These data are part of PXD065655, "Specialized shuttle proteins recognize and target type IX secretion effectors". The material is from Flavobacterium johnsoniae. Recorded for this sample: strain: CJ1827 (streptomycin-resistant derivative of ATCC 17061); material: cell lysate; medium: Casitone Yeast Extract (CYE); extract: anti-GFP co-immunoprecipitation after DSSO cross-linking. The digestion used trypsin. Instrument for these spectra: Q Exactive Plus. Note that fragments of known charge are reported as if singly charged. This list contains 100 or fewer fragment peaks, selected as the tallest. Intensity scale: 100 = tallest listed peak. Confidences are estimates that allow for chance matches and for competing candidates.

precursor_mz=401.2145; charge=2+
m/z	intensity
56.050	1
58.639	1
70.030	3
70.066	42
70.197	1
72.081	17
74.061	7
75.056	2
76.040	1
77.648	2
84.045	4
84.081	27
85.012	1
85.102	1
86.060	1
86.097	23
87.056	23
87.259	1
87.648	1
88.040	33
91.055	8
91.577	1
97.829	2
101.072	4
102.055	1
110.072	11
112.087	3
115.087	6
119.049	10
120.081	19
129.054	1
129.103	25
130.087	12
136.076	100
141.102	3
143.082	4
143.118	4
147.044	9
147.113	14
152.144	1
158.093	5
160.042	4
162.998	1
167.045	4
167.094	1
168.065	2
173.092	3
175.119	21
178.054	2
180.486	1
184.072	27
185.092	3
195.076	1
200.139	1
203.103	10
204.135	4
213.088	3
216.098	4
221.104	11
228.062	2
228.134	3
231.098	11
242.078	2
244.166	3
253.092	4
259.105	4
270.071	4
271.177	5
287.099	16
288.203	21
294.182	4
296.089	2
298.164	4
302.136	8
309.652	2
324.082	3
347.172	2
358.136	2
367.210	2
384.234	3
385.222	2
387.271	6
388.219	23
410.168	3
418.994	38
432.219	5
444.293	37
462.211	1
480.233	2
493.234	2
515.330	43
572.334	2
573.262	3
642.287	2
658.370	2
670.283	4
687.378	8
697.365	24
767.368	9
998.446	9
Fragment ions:
- 72.08: imm. V
- 86.10: imm. L/I
- 87.06: a1
- 112.09: imm. R-NH3
- 158.09: y1-NH3
- 175.12: y1
- 228.13: internal AGV
- 259.11: a2
- 270.07: b2-NH3
- 271.18: y2-NH3
- 287.10: b2
- 288.20: y2
- 358.14: b3
- 387.27: y3
- 444.29: y4
- 515.33: y5
- 687.38: y6
ID: ND[Carbamidomethyl]AGVIR - 90%
Mods: carbamidomethylation on D2
Matched intensity: 28%
Bond coverage: 6 of 6
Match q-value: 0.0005
From protein: Predicted pyrophosphatase or phosphodiesterase, AlkP superfamily (SAMN05444388_102662, A0A1M5JRF8)
Precursor neutral mass: 800.414 Da
Order taken from the database: none